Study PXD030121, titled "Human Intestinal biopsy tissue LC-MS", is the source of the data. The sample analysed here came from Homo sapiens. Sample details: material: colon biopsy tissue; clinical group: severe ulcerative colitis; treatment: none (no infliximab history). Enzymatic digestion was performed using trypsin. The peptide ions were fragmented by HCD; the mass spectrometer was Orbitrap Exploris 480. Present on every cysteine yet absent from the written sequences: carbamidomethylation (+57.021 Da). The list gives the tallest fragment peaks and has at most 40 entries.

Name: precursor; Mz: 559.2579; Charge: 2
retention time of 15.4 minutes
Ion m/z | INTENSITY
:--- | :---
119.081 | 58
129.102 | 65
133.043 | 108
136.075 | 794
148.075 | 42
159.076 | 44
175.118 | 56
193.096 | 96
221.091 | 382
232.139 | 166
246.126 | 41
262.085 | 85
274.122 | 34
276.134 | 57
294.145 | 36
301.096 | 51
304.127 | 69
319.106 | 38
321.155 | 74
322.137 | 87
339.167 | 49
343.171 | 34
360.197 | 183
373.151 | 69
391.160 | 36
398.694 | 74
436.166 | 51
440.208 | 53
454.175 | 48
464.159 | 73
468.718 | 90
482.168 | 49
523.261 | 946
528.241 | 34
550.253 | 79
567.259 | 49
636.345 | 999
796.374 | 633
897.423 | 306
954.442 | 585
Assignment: YGTCIYQGR (prob. 0.99)
Mods: only the fixed ones
Elemental formula: C48H72N14O15S
Theoretical neutral mass: 1116.5022 Da
Mass error: -0.9 ppm
Bonds covered: 8 of 8
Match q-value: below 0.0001
Order not shown by the fragments: none
Annotated peaks:
- y5, 636.345
- y4, 523.261
- Y immonium, 136.075
- y6, 796.374
- y8, 954.442
- b2, 221.091
- y7, 897.423
- y3, 360.197
- y2, 232.139
- C(cam) immonium, 133.043
- a2, 193.096
- y8-18^2+, 468.718
- b3, 322.137
- int(TC), 262.085
- parent-18^2+, 550.253
- y6^2+, 398.694
- b4-18, 464.159
- b3-18, 304.127
- y1, 175.118
- y7-18^2+, 440.208
- int(GTC-18), 301.096
- b4, 482.168
- a4, 454.175
- int(GT), 159.076
- int(CI-28), 246.126
- int(GTC), 319.106
- a3, 294.145
- int(CI), 274.122
- y3-17, 343.171